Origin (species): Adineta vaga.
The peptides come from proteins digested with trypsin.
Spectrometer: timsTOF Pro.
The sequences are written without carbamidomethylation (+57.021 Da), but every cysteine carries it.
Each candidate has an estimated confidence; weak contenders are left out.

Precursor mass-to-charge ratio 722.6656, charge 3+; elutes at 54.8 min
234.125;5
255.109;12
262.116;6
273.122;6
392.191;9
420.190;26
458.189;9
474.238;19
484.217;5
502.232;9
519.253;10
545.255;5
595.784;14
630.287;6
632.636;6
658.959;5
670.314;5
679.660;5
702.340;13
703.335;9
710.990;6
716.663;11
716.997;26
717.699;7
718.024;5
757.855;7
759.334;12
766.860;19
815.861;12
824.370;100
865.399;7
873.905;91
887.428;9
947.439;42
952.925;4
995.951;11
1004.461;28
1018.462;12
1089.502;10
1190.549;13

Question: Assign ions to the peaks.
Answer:
b3-H2O: 255.109
b3: 273.122
a4: 392.191
b4: 420.190
int(VDEN): 458.189
b5-NH3: 502.232
b5: 519.253
y8 2+: 545.255
y9 2+: 595.784
y4: 630.287
y11 2+: 702.340
p-H2O 3+: 716.663
p-NH3 3+: 716.997
y12-H2O 2+: 757.855
y5: 759.334
y12 2+: 766.860
y13-NH3 2+: 815.861
y13 2+: 824.370
y14-NH3 2+: 865.399
y14 2+: 873.905
y6: 887.428
y15 2+: 947.439
y16-NH3 2+: 995.951
y16 2+: 1004.461
y7: 1018.462
y8: 1089.502
y9: 1190.549

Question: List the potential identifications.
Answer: GTNFVDENVTAMKEYEYR
ID confidence: 99%
Other contenders: nothing close

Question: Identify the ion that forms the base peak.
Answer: m/z 824.370 = y13 2+; the last 13 residues (DENVTAMKEYEYR), charge 2+.

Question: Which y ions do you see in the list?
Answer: y4, y5, y6, y7, y8, y9, y11, y12, y13, y14, y15 and y16.

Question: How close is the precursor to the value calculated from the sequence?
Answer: From the calculated m/z, 722.6651, an error of +0.7 ppm follows.

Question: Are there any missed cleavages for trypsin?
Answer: Yes, 1; the enzyme did not cut after K13.